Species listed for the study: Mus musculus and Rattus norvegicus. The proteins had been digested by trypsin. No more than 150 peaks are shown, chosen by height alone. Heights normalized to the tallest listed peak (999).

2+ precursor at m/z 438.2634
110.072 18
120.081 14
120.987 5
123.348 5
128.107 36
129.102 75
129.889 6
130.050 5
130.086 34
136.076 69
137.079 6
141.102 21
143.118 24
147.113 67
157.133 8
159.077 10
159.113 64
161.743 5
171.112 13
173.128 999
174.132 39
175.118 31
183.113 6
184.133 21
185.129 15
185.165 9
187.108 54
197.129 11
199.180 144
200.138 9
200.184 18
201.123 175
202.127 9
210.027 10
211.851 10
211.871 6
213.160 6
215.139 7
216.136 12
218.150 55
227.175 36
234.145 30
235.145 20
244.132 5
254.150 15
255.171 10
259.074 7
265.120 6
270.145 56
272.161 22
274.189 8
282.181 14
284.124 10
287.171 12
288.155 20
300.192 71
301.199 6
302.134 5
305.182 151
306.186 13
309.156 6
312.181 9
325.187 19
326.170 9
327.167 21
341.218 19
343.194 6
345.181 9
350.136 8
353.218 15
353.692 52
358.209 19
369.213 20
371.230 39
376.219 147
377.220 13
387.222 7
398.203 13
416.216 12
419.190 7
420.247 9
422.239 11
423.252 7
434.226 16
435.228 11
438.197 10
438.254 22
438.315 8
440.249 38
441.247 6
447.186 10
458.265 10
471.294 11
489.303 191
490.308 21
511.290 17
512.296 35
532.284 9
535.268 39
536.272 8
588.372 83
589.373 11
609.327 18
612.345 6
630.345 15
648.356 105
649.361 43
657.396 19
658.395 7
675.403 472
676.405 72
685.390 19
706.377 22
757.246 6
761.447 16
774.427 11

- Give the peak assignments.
  147.113 y_1, 218.150 y_2, 305.182 y_3, 376.219 y_4, 489.303 y_5, 588.372 y_6, 675.403 y_7, 201.123 b_2, 288.155 b_3, 387.222 b_4, 129.102 y_1-H2O, 130.086 y_1-NH3, 200.138 y_2-H2O, 287.171 y_3-H2O, 358.209 y_4-H2O, 471.294 y_5-H2O, 657.396 y_7-H2O, 183.113 b_2-H2O, 270.145 b_3-H2O, 369.213 b_4-H2O, 173.128 a_2, 157.133 internal-IA-CO, 159.077 internal-AS, 159.113 internal-SV-CO, 185.129 internal-IA, 185.165 internal-VI-CO, 187.108 internal-SV, 213.160 internal-VI, 254.150 internal-IAS-H2O, 272.161 internal-IAS, 282.181 internal-LSV-H2O, 300.192 internal-LSV, 371.230 internal-SVIA, 174.132 a_2 M+1, 202.127 b_2 M+1, 306.186 y_3 M+1, 377.220 y_4 M+1, 490.308 y_5 M+1, 589.373 y_6 M+1, 658.395 y_7-H2O M+1, 676.405 y_7 M+1

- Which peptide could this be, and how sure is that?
  1) SLSVIASAK, probability 99%

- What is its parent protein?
  Metabotropic glycine receptor (Gpr158, Q8C419, Mus musculus), residues 902 to 910 (not unique: other genes encoding it, 1).

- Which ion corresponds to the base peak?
  m/z 173.128 = a_2; the first 2 residues (SL), charge 1+, minus CO.

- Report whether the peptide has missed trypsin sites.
  No.

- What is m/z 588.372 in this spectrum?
  The peak at m/z 588.372 is assigned to y_6, which represents the last 6 residues (VIASAK), charge 1+.